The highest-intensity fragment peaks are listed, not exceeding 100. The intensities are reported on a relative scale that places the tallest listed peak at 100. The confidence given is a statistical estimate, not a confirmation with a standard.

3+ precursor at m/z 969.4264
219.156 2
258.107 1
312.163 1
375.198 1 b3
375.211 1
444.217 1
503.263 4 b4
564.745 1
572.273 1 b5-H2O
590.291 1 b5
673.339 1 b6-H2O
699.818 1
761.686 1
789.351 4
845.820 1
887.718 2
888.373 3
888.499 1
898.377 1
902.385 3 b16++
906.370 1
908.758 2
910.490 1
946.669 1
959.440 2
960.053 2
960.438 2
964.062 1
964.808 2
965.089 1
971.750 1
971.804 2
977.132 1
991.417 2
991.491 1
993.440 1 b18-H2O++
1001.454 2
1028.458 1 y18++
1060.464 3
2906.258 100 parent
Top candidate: FVQQSTC[Carbamidomethyl]PTC[Carbamidomethyl]HGTGEIISDPC[Carbamidomethyl]PVC[Carbamidomethyl]R (low)

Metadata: The sample derives from Akkermansia muciniphila ATCC BAA-835. Sample conditions: strain: ATCC BAA-835; treatment: monoculture; medium: BHI base medium; material: cell pellet; time: 24 h. Enzymatic digestion was performed using trypsin. The spectra were recorded on timsTOF Pro.